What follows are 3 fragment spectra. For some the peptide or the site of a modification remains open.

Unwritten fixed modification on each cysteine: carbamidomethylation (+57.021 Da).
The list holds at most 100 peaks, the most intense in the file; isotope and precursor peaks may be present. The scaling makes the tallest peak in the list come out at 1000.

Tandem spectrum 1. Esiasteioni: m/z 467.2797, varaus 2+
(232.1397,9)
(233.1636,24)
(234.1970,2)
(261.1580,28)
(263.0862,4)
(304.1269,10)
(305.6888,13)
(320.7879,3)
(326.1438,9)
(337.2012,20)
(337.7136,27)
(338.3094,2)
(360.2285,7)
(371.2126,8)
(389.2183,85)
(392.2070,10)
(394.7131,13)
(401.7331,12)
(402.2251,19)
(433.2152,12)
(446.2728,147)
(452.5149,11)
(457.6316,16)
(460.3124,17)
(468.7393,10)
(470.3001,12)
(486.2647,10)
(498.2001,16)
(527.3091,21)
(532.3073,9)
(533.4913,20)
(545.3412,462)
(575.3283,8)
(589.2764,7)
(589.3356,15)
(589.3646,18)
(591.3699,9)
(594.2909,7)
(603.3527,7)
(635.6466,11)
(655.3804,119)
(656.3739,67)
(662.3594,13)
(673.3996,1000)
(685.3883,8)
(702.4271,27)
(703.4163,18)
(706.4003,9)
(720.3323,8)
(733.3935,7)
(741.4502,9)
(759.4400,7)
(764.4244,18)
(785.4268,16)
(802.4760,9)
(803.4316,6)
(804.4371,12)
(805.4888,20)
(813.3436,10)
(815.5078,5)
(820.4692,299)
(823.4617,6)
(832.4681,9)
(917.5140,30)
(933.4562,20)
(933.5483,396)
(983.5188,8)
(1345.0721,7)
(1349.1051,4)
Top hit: LFQVK[+86.0368]GR
Confidence in the match: 0.90
Annotated peaks:
232.1397	y2
233.1636	a2
261.1580	b2
337.2012	y5²⁺
389.2183	b3
402.2251	y6-NH3²⁺
446.2728	y3
545.3412	y4
589.3356	FQVK[+86.0368] internal
656.3739	y5-NH3
673.3996	y5
685.3883	b5-NH3
759.4400	b6
820.4692	y6
933.5483	prec

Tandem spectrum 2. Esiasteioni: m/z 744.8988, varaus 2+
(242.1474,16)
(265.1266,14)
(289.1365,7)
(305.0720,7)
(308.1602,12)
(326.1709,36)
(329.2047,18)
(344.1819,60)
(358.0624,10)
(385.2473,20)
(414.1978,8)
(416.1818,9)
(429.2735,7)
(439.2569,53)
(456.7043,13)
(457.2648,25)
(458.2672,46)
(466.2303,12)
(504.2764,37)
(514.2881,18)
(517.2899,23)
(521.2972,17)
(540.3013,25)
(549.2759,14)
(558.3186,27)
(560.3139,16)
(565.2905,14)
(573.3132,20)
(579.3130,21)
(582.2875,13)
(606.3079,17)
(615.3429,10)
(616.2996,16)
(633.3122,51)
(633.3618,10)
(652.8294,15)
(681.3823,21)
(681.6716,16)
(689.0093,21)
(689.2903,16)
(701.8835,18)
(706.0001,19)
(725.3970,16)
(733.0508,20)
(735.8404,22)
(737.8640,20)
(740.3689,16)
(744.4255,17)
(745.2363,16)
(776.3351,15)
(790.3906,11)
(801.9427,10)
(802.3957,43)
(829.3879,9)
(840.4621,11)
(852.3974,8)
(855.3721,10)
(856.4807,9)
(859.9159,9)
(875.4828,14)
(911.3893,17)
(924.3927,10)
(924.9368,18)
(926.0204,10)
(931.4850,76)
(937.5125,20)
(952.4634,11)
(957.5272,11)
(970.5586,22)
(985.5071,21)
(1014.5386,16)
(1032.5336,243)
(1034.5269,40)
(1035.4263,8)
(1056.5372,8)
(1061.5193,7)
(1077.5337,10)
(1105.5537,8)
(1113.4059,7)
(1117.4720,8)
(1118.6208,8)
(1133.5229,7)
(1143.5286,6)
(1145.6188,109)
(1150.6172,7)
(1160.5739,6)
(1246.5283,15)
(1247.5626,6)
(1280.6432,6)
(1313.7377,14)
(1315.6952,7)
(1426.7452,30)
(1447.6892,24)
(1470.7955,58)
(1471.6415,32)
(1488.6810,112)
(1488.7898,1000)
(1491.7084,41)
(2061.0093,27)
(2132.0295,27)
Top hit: EK[+86.0368]ITGQLESLER
Confidence in the match: 0.85
Annotated peaks:
326.1709	b2-H2O
344.1819	b2
429.2735	a3
439.2569	b3-H2O
457.2648	b3
504.2764	y4
540.3013	b4-H2O
558.3186	b4
573.3132	y10²⁺
615.3429	b5
616.2996	y5-NH3
633.3122	y5
856.4807	b7
931.4850	y8
957.5272	a8
985.5071	b8
1014.5386	y9-H2O
1032.5336	y9
1145.6188	y10
1488.7898	prec

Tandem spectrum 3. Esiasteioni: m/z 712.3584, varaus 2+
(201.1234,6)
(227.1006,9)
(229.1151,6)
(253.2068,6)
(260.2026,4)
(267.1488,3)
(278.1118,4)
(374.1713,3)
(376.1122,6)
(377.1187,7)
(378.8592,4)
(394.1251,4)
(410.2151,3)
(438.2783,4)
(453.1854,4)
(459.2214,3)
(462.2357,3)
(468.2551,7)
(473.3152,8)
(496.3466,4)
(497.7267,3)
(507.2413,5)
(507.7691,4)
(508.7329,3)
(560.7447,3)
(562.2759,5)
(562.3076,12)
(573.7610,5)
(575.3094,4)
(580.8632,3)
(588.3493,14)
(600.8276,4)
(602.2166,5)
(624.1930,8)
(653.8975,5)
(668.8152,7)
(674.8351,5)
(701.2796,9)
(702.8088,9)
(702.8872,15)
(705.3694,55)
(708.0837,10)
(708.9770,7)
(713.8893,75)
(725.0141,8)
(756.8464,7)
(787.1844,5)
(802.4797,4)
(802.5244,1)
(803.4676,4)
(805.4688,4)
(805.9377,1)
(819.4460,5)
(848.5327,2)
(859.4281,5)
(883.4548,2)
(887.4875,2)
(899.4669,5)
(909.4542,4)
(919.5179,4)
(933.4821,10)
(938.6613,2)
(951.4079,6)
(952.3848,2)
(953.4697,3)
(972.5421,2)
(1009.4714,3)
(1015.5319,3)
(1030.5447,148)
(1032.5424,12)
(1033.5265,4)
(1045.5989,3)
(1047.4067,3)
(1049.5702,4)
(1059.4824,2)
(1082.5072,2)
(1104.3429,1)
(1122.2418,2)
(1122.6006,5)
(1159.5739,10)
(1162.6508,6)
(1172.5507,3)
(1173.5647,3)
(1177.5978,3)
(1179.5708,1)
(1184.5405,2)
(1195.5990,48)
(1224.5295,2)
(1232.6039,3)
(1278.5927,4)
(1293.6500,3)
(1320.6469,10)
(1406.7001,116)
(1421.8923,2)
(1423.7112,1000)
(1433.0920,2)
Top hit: DLYDDK[+86.0368]DGLRK
Confidence in the match: 0.30
Annotated peaks:
201.1234	a2
229.1151	b2
374.1713	b3-H2O
473.3152	y4
507.7691	y8-H2O²⁺
588.3493	y5
802.4797	y6
951.4079	b7
1032.5424	y8
1177.5978	y9-H2O
1195.5990	y9
1423.7112	prec

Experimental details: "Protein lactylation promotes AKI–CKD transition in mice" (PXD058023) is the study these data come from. Biological source: Mus musculus. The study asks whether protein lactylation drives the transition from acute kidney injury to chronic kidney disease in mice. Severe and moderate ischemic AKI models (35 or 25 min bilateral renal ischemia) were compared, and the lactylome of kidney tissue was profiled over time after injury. The protease here was trypsin. Acquisition was done on timsTOF Pro. Where isotope peaks gave a fragment's charge, it was converted to its singly charged m/z.